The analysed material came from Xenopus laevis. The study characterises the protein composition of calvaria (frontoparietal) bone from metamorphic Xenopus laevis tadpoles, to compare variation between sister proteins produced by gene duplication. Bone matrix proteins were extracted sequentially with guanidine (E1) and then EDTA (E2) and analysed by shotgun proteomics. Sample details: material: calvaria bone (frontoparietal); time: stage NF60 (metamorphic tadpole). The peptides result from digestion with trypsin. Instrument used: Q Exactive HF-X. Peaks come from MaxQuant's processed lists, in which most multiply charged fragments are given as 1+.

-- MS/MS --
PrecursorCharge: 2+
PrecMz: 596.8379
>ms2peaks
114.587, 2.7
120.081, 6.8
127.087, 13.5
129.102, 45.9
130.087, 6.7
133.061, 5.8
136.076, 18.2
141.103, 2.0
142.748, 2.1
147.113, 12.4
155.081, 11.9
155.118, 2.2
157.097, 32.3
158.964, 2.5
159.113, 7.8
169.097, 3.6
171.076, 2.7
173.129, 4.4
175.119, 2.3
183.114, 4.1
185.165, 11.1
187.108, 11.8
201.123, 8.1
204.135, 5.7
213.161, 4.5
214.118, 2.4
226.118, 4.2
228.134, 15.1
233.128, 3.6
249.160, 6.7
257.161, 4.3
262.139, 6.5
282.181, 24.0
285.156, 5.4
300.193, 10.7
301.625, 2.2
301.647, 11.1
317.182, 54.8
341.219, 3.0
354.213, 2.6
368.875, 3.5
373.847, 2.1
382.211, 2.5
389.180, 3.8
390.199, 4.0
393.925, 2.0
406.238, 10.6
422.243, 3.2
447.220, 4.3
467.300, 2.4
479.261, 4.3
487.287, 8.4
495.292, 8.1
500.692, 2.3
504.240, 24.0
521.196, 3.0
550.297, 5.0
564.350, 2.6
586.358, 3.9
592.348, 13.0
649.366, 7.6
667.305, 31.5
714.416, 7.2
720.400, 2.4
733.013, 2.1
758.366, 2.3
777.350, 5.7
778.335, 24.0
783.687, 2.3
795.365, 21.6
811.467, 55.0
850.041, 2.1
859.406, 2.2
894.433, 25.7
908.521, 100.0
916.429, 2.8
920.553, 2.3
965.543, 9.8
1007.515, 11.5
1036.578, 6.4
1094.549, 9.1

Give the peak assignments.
{"int GP-CO": 127.087, "a2": 129.102, "y1-NH3": 130.087, "y1": 147.113, "int GP": 155.081, "b2": 157.097, "int P[+15.9949]G": 171.076, "y2-NH3": 187.108, "y2": 204.135, "int AGP": 226.118, "b3": 228.134, "a4": 257.161, "b4": 285.156, "y3": 317.182, "int AVGL": 341.219, "a5": 354.213, "b5": 382.211, "y9++": 406.238, "int PPGAV": 422.243, "b6": 479.261, "y5": 487.287, "int PGAVGL": 495.292, "y6": 586.358, "y8": 714.416, "y9": 811.467, "y10": 908.521, "y11": 965.543, "y12": 1036.578}

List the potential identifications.
GVAGPPGAVGLP[+15.9949]GK
Conf.: 0.90

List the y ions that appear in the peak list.
y1, y2, y3, y5, y6, y8, y9, y10, y11 and y12.